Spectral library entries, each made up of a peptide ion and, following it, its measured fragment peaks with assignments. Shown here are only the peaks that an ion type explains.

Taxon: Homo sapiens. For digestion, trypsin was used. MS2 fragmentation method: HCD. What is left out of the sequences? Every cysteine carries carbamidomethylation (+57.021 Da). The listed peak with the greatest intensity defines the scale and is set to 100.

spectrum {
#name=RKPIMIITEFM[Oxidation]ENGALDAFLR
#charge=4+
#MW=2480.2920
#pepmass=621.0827
        mass          int   assignment
======================================
     120.081           30       imm. F
     172.072            4  internal-NG
     175.120           21          y1+
     187.072            4  internal-DA
     187.144           15 internal-IT-CO
     215.140            6  internal-IT
     229.119            6  internal-LD
     231.097            5  internal-TE
     243.109            4 internal-NGA
     277.086            4 internal-M[Oxidation]E
     288.204           14          y2+
     300.156            4 internal-ALD
     435.272           37          y3+
     506.310           81          y4+
     688.875            5        b11++
     734.422          100          y6+
     739.461           16          b6+
     805.457           22          y7+
     838.941            6        b14++
     852.553            6          b7+
     862.479           34          y8+
     865.947            6    b15-NH3++
     976.517            6          y9+
    1088.545            5     y10-NH3+
    1105.551            5         y10+
    1106.558            5     y10+ M+1
}
Probability correct: 0.98

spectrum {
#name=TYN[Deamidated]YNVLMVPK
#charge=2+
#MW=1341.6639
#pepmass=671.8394
        mass          int   assignment
======================================
     129.102            7      y1-H2O+
     130.086            1      y1-NH3+
     136.075           25       imm. Y
     147.113            8          y1+
     214.118            2  internal-NV
     226.155            4      y2-H2O+
     237.123          100          a2+
     244.165           34          y2+
     251.103            8 internal-YN[Deamidated]-CO
     265.117            9          b2+
     278.111            1  internal-YN
     279.098            4 internal-YN[Deamidated]
     325.222            1      y3-H2O+
     327.202            5 internal-NVL
     343.232            6          y3+
     380.143            4          b3+
     393.139            7 internal-N[Deamidated]YN
     458.241            6 internal-NVLM
     474.274            2          y4+
     492.207           10 internal-N[Deamidated]YNV
     587.354            6          y5+
     686.421            4          y6+
     739.303            2      b6-NH3+
     800.462            6          y7+
     963.521            2          y8+
    1078.561           15          y9+
}
Probability correct: 0.99

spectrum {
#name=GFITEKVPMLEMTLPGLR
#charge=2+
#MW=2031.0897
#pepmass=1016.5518
        mass          int   assignment
======================================
     158.091            1      y1-NH3+
     169.134            3 internal-VP-CO
     175.119            4          y1+
     187.144            2 internal-IT-CO
     197.128            4  internal-VP
     205.097            2          b2+
     213.086            2 internal-TE-H2O
     215.139            3  internal-IT
     231.097            1  internal-TE
     240.134            7 internal-EK-H2O
     258.145            3  internal-EK
     318.181            3          b3+
     359.190            3 internal-TEK
     401.220            4      b4-H2O+
     419.229            7          b4+
     425.247            2      y4-NH3+
     442.274            3          y4+
     458.258            3 internal-TEKV
     530.262            7      b5-H2O+
     548.271            7          b5+
     555.358            2          y5+
     747.440            3          a7+
     757.420           10      b7-H2O+
     775.437           24          b7+
     787.456            6          y7+
     916.480            4          y8+
    1257.669          100         y11+
    1356.733           18         y12+
    1484.842            8         y13+
}
Probability correct: 0.99

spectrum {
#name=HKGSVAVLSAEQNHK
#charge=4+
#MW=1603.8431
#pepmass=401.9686
        mass          int   assignment
======================================
     129.103           38      y1-H2O+
     130.087            6      y1-NH3+
     131.082           29 internal-SA-CO
     143.118           61 internal-VA-CO
     147.114           10          y1+
     159.077           10  internal-SA
     171.113           33  internal-VA
     173.129           10 internal-LS-CO
     183.113            7 internal-LS-H2O
     185.165           34 internal-VL-CO
     201.088            6  internal-AE
     201.124           27  internal-LS
     213.160           11  internal-VL
     246.140            6     b5-H2O++
     248.151            5      b2-H2O+
     252.110            6  internal-NH
     255.127            6     y4-NH3++
     266.162           43          b2+
     284.172           11          y2+
     319.158           13     y5-H2O++
     340.200            6         b7++
     363.680           32         y6++
     392.206           23      b4-H2O+
     407.197           99         y7++
     454.732            6     y8-H2O++
     463.740           84         y8++
     508.266           11      y4-H2O+
     526.275           25          y4+
     580.323           51          b6+
     637.303           26      y5-H2O+
     655.322           52          y5+
     679.388           26          b7+
     726.354           53          y6+
     796.371           12      y7-NH3+
     813.389          100          y7+
     926.474           30          y8+
}
Probability correct: 0.99

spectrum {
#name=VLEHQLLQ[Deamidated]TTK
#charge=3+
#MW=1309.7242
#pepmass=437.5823
        mass          int   assignment
======================================
     110.072           36       imm. H
     129.103           32      y1-H2O+
     130.087           20      y1-NH3+
     147.113           36          y1+
     185.165           76          a2+
     213.160           15          b2+
     215.139           15 internal-LE-CO
     230.151            6      y2-H2O+
     243.134           12  internal-LE
     248.161           31          y2+
     249.099           37 internal-EH-H2O
     266.125           17  internal-HQ
     267.109           43  internal-EH
     349.208           35          y3+
     362.182            3 internal-LEH-H2O
     377.157           19 internal-EHQ-H2O
     379.207            5 internal-HQL
     380.194           21 internal-LEH
     395.168           16 internal-EHQ
     407.737            6     y7-H2O++
     460.240           17      y4-H2O+
     476.269            7     y8-H2O++
     478.251           35          y4+
     485.273          100         y8++
     508.252           16 internal-LEHQ
     540.789           52     y9-H2O++
     549.794           26         y9++
     591.336           41          y5+
     597.330            5    y10-H2O++
     597.825            9    y10-NH3++
     598.329            9 y10-NH3++ M+1
     606.336           68        y10++
     704.422           48          y6+
     720.407           15          b6+
     814.470            8      y7-H2O+
     815.455           29      y7-NH3+
     832.478           46          y7+
     969.538           18          y8+
}
Probability correct: 0.99

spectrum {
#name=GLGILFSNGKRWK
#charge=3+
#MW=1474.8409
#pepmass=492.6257
        mass          int   assignment
======================================
     120.083           23       imm. F
     129.104           10      y1-H2O+
     130.089            1      y1-NH3+
     143.120          100          a2+
     147.115            2          y1+
     171.115           35          b2+
     207.116            2 internal-FS-CO
     228.137           15          b3+
     233.168           12 internal-LF-CO
     235.112            2  internal-FS
     261.164            6  internal-LF
     284.201           10 internal-LGI
     333.197            2          y2+
     438.252            2         y7++
     471.286            2      y3-H2O+
     489.297            2          y3+
     511.788            8         y8++
     568.331           10         y9++
     624.874            2        y10++
     644.376            2    y11-H2O++
     653.385           20        y11++
     653.886           22    y11++ M+1
     674.423            8          y5+
     771.433            3      y6-NH3+
     788.459            8          y6+
     858.476            2      y7-NH3+
     875.493           26          y7+
    1022.573           17          y8+
    1135.649            6          y9+
}
Probability correct: 0.99